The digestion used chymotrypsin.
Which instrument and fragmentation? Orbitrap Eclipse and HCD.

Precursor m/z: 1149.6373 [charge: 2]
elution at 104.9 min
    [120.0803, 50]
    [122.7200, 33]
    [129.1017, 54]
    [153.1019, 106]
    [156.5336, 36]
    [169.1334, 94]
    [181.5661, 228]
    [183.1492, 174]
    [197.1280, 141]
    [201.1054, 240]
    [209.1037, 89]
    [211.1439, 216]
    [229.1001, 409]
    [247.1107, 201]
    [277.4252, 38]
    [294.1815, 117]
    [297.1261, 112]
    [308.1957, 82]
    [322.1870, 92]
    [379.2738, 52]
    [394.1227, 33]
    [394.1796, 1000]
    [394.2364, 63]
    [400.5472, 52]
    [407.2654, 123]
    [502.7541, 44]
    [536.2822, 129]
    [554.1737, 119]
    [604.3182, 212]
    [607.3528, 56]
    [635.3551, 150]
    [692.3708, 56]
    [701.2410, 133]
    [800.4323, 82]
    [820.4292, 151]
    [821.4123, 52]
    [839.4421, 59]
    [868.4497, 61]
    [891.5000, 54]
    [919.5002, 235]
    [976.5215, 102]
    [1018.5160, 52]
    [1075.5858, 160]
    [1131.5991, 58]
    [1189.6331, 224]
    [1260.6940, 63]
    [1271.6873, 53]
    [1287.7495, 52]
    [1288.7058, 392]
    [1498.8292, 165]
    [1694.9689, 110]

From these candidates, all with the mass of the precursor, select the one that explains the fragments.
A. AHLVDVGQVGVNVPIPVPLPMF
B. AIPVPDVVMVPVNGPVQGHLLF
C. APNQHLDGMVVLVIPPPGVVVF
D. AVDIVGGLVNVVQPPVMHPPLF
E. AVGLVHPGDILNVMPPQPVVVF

A

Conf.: firm
Interpreted peaks:
m/z 394.1796: y3
m/z 229.1001: internal PM
m/z 1288.7058: b13
m/z 201.1054: internal PM-CO
m/z 919.5002: b9
m/z 1189.6331: b12
m/z 211.1439: internal PI
m/z 604.3182: y5
m/z 183.1492: internal PI-CO
m/z 1498.8292: b15
m/z 1075.5858: b11
m/z 820.4292: b8
m/z 635.3551: b6
m/z 197.1280: internal VP
m/z 536.2822: b5
m/z 407.2654: internal VPIP
m/z 294.1815: internal PVP
m/z 297.1261: y2
m/z 1694.9689: b17
m/z 976.5215: b10
m/z 169.1334: internal VP-CO
m/z 322.1870: b3
m/z 209.1037: b2
m/z 308.1957: internal PIP
m/z 800.4323: y7
m/z 692.3708: b7
m/z 607.3528: a6
m/z 891.5000: a9
m/z 1271.6873: b13-NH3
m/z 120.0803: F immonium